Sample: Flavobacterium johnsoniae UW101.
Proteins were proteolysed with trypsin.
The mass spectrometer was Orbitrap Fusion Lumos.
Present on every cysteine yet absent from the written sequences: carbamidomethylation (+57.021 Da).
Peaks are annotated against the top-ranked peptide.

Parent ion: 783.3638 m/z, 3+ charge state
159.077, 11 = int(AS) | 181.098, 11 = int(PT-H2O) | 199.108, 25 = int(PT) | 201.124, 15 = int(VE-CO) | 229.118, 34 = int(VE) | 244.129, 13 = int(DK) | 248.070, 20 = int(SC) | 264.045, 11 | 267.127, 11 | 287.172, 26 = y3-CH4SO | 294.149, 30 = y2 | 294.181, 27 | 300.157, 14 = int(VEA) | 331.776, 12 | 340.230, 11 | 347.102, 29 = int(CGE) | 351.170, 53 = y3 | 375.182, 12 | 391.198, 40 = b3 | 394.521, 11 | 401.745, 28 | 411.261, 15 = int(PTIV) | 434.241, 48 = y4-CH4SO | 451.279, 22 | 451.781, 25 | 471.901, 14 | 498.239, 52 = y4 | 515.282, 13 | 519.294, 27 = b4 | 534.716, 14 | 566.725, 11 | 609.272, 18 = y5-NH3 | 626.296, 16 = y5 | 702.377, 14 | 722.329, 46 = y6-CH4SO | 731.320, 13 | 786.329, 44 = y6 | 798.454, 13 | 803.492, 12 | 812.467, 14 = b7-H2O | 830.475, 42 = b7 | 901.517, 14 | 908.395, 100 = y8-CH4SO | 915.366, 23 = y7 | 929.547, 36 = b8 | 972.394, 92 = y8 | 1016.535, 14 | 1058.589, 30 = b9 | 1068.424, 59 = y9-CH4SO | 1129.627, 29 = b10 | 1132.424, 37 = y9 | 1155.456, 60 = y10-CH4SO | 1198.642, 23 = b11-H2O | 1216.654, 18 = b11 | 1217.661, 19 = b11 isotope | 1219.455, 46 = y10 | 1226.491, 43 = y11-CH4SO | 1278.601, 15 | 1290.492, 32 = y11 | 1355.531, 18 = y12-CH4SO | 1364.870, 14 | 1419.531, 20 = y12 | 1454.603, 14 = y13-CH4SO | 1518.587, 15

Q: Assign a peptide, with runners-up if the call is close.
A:
1. KFDKPTIVEASCGECQFGM(ox)K	99%

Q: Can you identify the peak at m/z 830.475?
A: The ion b7 accounts for m/z 830.475: the first 7 residues (KFDKPTI), charge 1+.

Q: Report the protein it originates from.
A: Glutaminyl-tRNA synthetase (Fjoh_1741, A5FJ48), residues 23 to 42.